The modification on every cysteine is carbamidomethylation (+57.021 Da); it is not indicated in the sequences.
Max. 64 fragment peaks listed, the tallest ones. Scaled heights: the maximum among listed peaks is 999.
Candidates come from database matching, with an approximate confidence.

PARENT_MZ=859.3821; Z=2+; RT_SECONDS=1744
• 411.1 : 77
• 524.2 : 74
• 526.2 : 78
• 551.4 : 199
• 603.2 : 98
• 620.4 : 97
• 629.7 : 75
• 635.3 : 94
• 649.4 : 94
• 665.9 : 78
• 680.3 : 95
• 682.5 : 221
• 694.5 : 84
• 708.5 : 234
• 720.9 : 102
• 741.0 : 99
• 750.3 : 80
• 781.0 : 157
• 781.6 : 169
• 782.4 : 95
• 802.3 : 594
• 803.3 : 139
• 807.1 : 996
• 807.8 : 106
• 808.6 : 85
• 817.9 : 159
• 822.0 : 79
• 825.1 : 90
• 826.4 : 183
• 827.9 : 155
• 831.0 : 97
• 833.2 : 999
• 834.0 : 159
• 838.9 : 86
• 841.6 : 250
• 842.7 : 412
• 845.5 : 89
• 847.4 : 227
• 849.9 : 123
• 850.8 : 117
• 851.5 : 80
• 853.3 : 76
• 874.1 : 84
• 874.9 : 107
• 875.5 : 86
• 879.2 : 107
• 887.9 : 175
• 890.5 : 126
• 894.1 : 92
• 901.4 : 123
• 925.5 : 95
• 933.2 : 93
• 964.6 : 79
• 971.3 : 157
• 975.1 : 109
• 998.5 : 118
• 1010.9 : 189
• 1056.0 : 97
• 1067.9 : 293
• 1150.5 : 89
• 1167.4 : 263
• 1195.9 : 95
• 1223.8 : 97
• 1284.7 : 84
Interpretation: FMEDANTQVMEFQK, probability 90%
Chemical formula: C74H112N18O25S2; Share of listed intensity explained: 13%; Backbone bonds with an ion: 5 of 13; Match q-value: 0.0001; Source protein: ABC transporter substrate-binding protein (B2M23_13675, A0AAC9QVZ9); Position in protein: 243-256; Organism: Eubacterium limosum; Order taken from the database: F1-D4, A5-N6, T7-Q8, E11-K14
Fragment annotation: 551.4 = y(4), 680.3 = a(6), 682.5 = y(5), 708.5 = b(6), 781.6 = y(6), 1150.5 = b(10)-NH3, 1167.4 = b(10), 1195.9 = y(10)

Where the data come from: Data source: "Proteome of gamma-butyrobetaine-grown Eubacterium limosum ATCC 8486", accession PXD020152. Taxonomy: Eubacterium limosum. Experimental condition: strain: ATCC 8486; genome: CP019962.1; material: cells; treatment: gamma-butyrobetaine as growth substrate; dose: 50 mM; medium: defined anaerobic low salt medium. For digestion, trypsin was used. The peptides were measured on Orbitrap Fusion. Fragment masses are of low resolution, good to about 0.5 m/z.